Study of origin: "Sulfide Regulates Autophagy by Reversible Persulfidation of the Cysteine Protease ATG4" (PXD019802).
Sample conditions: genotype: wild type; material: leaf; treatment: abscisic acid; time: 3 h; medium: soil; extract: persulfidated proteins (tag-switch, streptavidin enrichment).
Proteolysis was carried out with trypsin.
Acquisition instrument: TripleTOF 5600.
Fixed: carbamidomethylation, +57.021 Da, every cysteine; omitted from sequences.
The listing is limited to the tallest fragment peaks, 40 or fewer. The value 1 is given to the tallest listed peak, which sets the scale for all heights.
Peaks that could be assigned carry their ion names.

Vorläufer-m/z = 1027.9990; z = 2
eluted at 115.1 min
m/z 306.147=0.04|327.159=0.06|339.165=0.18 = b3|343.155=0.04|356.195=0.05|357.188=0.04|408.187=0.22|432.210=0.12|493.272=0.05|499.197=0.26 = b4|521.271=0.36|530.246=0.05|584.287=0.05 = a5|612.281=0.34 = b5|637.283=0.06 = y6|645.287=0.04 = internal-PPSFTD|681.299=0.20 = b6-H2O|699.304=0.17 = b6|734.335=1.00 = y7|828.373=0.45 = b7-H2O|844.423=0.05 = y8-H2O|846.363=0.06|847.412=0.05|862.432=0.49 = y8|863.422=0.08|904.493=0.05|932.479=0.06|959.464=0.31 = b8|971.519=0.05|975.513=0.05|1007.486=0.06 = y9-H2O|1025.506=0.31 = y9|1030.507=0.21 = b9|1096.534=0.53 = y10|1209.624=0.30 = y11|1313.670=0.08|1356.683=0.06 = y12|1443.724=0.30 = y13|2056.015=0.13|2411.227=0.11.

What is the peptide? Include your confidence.
[Gln->pyro-Glu]-QVQCISFIAYKPPSFTDA [99%]

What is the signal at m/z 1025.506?
m/z 1025.506 is identified as y9, representing the last 9 residues (YKPPSFTDA), charge 1+.

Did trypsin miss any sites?
The peptide contains none.